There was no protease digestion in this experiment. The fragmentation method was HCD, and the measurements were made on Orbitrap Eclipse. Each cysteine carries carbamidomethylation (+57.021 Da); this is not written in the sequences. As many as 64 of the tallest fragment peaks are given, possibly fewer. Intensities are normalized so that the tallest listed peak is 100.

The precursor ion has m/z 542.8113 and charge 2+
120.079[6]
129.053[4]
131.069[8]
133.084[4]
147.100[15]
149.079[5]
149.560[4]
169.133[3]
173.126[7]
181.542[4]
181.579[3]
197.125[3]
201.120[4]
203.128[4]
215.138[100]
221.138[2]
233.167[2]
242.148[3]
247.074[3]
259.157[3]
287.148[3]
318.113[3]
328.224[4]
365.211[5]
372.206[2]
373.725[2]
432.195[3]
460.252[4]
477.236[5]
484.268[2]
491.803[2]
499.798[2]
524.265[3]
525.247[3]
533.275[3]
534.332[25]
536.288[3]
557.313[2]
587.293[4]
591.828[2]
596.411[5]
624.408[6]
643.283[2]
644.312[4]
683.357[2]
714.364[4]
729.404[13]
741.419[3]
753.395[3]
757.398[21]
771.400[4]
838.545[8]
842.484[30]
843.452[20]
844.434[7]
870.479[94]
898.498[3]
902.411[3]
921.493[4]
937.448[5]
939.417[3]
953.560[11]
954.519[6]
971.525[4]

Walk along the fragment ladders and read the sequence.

With m/z 542.8113 and charge 2+, the precursor has a neutral mass of 1083.608 Da.

y series | from C-terminus | start H2O + H+ (19.018):
y2 215.138: +196.120 = a mass that would fit P + V
y3 328.224: +113.086 = L/I
y? 838.545: +510.321 = an open gap
y? 953.560: +115.015 = D
Taking the last y ion from MH+ leaves 131.06 = M

Reading from the N-terminal end, the b series starts at a proton (1.007):
b2 247.074: +246.067 = a mass that would fit D + M
b3 318.113: +71.039 = A
b5 587.293: +269.180 = a mass that would fit L/I + R
b6 644.312: +57.019 = G
b7 757.398: +113.086 = L/I
b8 870.479: +113.081 = L/I
Whole peptide (MH+, less water) minus the last b ion: 196.13 = a mass that would fit P + V

These singly charged ions give only part of the sequence: MDA[269.180 Da]GLL[196.120 Da]. Read L as L or I.

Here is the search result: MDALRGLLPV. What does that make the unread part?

269.180 Da is LR, whose residues add up to 269.185.
196.120 Da is PV, whose residues add up to 196.121.
Whole peptide: calculated 1083.611 Da, measured 1083.608.

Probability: 0.99
Fragment annotation: 215.138 is y2, 247.074 is b2, 318.113 is b3, 328.224 is y3, 484.268 is b9^2, 587.293 is b5, 644.312 is b6, 729.404 is a7, 757.398 is b7, 838.545 is y8, 842.484 is a8, 870.479 is b8, 953.560 is y9